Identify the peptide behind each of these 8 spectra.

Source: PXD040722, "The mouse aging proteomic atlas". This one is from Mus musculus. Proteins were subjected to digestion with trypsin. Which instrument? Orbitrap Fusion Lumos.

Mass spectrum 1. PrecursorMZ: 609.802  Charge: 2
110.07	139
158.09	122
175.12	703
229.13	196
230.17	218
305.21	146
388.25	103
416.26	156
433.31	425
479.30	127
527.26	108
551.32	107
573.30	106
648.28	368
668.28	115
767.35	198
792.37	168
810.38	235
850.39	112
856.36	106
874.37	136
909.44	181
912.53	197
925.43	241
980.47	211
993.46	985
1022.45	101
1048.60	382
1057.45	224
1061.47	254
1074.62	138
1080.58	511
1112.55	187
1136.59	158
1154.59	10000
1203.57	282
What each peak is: 175.12 (y1 +R), 668.28 (y6), 767.35 (y7 +V), 551.32 (b2 +[+304.2071]-M[+15.9949]V), 874.37 (b5 +C[+45.9877]SS), 158.09 (y1-NH3), 229.13 (y2-NH3), 810.38 (b5-CH4SO), 856.36 (b5-H2O), 909.44 (b6-CH4SO), 305.21 (intact tag)
Call: [+304.2071]-M[+15.9949]VC[+45.9877]SSVAR, 90%
Neutral mass: 1217.589 Da

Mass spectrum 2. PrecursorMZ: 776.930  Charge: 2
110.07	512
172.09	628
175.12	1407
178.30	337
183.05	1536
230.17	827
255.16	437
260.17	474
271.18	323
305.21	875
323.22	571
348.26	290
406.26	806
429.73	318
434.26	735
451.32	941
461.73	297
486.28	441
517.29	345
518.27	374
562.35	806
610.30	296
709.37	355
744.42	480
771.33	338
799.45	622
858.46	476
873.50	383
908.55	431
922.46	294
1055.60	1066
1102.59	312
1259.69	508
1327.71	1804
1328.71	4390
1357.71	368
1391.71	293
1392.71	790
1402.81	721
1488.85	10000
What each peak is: 175.12 (y1 +R), 873.50 (y7), 434.26 (b1 +[TMTpro]-E), 922.46 (b5), 271.18 (y2-NH3), 1055.60 (y9-CH4SO), 1102.59 (y9-NH3), 517.29 (b2-CH4SO), 744.42 (b4-CH4SO), 858.46 (b5-CH4SO), 406.26 (a1), 305.21 (intact tag)
Call: [TMTpro]-EM[Oxidation]VQNLMVLR, 90%
Elemental formula: C60[13C]7H118N16[15N]2O19S2; Matched intensity: 20%; Bond coverage: 4 of 9; Neutral mass: 1551.845 Da; Residues the ladder does not order: M2-V3, Q4-N5, L6-L9

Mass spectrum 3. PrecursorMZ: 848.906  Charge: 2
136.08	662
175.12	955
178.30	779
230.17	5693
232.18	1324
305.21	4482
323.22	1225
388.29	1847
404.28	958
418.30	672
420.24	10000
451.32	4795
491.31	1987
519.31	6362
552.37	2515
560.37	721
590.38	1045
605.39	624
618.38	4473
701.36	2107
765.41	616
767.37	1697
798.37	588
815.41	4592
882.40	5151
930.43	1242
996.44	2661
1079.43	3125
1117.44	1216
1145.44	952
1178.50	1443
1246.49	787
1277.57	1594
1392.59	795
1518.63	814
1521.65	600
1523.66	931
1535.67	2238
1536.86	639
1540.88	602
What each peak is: 451.32 (y1 +K[+304.2071]), 552.37 (y2 +T), 701.36 (y3 +C[+45.9877]), 815.41 (y4 +N), 930.43 (y5 +D), 1079.43 (y6 +C[+45.9877]), 1178.50 (y7 +V), 1277.57 (y8 +V), 420.24 (b1 +[+304.2071]-D), 519.31 (b2 +V), 618.38 (b3 +V), 767.37 (b4 +C[+45.9877]), 882.40 (b5 +D), 996.44 (b6 +N), 1145.44 (b7 +C[+45.9877]), 1246.49 (b8 +T), 491.31 (a2), 590.38 (a3), 1117.44 (a7), 305.21 (intact tag)
Call: [+304.2071]-DVVC[+45.9877]DNC[+45.9877]TK[+304.2071], 90%
Neutral mass: 1695.797 Da

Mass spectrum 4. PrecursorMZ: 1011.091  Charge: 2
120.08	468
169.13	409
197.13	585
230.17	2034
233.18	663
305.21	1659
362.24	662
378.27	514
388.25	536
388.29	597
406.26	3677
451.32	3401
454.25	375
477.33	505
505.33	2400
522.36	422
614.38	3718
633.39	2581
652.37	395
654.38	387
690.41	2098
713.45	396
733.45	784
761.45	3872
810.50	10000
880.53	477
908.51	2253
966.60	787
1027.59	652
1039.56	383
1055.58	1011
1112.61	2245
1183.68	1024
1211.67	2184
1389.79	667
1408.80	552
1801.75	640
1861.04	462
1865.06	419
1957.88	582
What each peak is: 451.32 (y1 +K[TMTpro]), 614.38 (y2 +Y), 713.45 (y3 +V), 810.50 (y4 +P), 966.60 (y6 +GV), 406.26 (b1 +[TMTpro]-T), 505.33 (b2 +V), 633.39 (b3 +Q), 690.41 (b4 +G), 761.45 (b5 +A), 908.51 (b6 +F), 1055.58 (b7 +F), 1112.61 (b8 +G), 1211.67 (b9 +V), 1389.79 (b11-H2O), 378.27 (a1), 477.33 (a2), 733.45 (a5), 880.53 (a6), 1027.59 (a7), 1183.68 (a9), 169.13 (internal VP-CO), 197.13 (internal VP), 120.08 (imm F), 305.21 (intact tag)
Call: [TMTpro]-TVQGAFFGVPVYK[TMTpro], 99%
Elemental formula: C85[13C]14H151N17[15N]4O23; Matched intensity: 84%; Bond coverage: 12 of 12; Neutral mass: 2020.167 Da; Residues the ladder does not order: none

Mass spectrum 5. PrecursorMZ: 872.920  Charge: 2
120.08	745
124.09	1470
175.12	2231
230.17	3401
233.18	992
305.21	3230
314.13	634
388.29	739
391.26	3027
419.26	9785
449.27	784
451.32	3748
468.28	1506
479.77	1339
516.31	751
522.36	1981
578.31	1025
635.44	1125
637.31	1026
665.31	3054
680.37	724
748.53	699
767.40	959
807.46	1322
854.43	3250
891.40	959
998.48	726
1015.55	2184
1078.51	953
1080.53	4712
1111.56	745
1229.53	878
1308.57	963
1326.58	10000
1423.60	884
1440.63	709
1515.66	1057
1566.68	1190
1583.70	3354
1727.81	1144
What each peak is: 175.12 (y1 +R), 680.37 (y6), 767.40 (y7 +S), 854.43 (y8 +S), 1080.53 (y10 +PE), 1229.53 (y11 +C[+45.9877]), 1326.58 (y12 +P), 419.26 (b1 +[+304.2071]-N), 516.31 (b2 +P), 665.31 (b3 +C[+45.9877]), 891.40 (b5 +PE), 1308.57 (y12-H2O), 391.26 (a1), 637.31 (a3), 314.13 (internal PES), 120.08 (imm F), 305.21 (intact tag)
Call: [+304.2071]-NPC[+45.9877]PESSASFLSR, 90%
Neutral mass: 1743.825 Da

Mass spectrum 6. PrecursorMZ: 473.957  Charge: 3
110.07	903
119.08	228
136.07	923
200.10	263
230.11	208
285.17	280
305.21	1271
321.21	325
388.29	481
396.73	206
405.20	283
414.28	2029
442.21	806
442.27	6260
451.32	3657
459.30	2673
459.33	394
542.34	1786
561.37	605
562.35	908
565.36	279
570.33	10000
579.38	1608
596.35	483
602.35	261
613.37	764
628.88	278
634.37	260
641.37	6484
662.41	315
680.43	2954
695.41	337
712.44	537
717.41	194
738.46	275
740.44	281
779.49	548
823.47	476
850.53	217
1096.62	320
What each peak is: 451.32 (y1 +K[TMTpro]), 579.38 (y2 +Q), 680.43 (y3 +T), 779.49 (y4 +V), 850.53 (y5 +A), 442.27 (b1 +[TMTpro]-H), 570.33 (b2 +Q), 641.37 (b3 +A), 740.44 (b4 +V), 561.37 (y2-H2O), 562.35 (y2-NH3), 662.41 (y3-H2O), 823.47 (b5-H2O), 414.28 (a1), 542.34 (a2), 613.37 (a3), 712.44 (a4), 200.10 (internal QA), 230.11 (internal TQ), 110.07 (imm H), 305.21 (intact tag)
Call: [TMTpro]-HQAVTQK[TMTpro], 99%
Elemental formula: C50[13C]14H108N14[15N]4O17; Matched intensity: 82%; Bond coverage: 6 of 6; Neutral mass: 1418.849 Da; Residues the ladder does not order: none

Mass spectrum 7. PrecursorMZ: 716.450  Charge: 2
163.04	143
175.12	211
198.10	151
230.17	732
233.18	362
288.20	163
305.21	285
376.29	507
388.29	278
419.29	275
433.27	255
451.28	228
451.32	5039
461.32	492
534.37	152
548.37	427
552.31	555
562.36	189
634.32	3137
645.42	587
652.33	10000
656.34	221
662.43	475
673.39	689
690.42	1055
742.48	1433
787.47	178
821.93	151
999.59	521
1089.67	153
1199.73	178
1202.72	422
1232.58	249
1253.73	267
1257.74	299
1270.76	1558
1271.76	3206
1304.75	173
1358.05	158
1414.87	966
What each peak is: 451.32 (y1 +K[TMTpro]), 548.37 (y2 +P), 645.42 (y3 +P), 742.48 (y4 +P), 461.32 (b1 +[TMTpro]-R), 562.36 (b2 +T), 690.42 (b3 +Q), 787.47 (b4 +P), 673.39 (b3-NH3), 534.37 (a2), 662.43 (a3), 305.21 (intact tag)
Call: [TMTpro]-RTQPPPK[TMTpro], 99%
Elemental formula: C52[13C]14H112N14[15N]4O16; Matched intensity: 30%; Bond coverage: 6 of 6; Neutral mass: 1430.885 Da; Residues the ladder does not order: none

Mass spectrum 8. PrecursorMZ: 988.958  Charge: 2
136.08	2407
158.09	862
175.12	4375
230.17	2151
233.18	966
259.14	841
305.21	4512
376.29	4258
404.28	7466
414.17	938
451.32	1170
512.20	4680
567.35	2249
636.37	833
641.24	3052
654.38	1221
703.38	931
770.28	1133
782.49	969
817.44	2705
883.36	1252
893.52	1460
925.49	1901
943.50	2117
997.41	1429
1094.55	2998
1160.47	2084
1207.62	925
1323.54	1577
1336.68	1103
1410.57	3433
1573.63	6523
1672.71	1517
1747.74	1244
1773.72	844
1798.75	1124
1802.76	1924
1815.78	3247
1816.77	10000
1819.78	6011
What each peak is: 175.12 (y1 +R), 512.20 (y4 +SC[+45.9877]T), 641.24 (y5 +E), 770.28 (y6 +E), 883.36 (y7 +L), 997.41 (y8 +N), 1160.47 (y9 +Y), 1323.54 (y10 +Y), 1410.57 (y11 +S), 1573.63 (y12 +Y), 404.28 (b1 +[+304.2071]-V), 567.35 (b2 +Y), 654.38 (b3 +S), 817.44 (b4 +Y), 1094.55 (b6 +YN), 1207.62 (b7 +L), 1336.68 (b8 +E), 158.09 (y1-NH3), 259.14 (y2-NH3), 636.37 (b3-H2O), 376.29 (a1), 414.17 (internal YSY), 136.08 (imm Y), 305.21 (intact tag)
Call: [+304.2071]-VYSYYNLEESC[+45.9877]TR, 90%
Neutral mass: 1975.901 Da